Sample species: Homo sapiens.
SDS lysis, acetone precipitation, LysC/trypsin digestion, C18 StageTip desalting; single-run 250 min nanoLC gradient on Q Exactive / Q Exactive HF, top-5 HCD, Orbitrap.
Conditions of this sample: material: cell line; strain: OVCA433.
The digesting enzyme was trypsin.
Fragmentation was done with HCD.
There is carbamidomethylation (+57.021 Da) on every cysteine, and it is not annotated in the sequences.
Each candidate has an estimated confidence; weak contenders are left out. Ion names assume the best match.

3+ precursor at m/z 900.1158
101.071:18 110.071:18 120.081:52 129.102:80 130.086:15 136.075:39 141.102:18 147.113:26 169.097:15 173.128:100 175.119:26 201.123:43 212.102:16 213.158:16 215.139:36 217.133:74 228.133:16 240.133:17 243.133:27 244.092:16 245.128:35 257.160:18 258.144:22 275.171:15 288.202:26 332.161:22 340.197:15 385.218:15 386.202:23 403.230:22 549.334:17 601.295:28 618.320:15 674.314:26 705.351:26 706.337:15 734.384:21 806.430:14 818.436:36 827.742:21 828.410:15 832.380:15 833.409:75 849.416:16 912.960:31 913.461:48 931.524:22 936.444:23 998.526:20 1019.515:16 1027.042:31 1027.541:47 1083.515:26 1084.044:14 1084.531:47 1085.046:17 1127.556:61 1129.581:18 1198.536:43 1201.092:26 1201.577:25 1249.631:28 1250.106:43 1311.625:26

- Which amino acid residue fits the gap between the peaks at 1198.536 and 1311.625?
  Measured gap 113.089 versus residue mass 113.084: a match to leucine or isoleucine (L/I).

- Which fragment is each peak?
  - 173.128: a2
- 129.102: y1-H2O
- 833.409: y22 3+
- 1127.556: y20 2+
- 120.081: immonium F
- 913.461: y16 2+ isotope
- 1198.536: y10
- 201.123: b2
- 912.960: y16 2+
- 147.113: y1
- 1083.515: y9
- 1311.625: y11
- 674.314: PFSENV internal
- 1201.092: y21 2+
- 936.444: y8
- 386.202: y3-NH3
- 332.161: PFS internal
- 258.144: y2-NH3
- 403.230: y3
- 734.384: y6
- 101.071: immonium Q
- 257.160: y2-H2O
- 1019.515: y18 2+
- 849.416: y7
- 130.086: y1-NH3
- 385.218: y3-H2O
- 832.380: y7-NH3
- 275.171: y2
- 1084.044: y19 2+

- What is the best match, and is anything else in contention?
  #1 SLPFSENVSAVQKLDFSDTMVQQK: 99%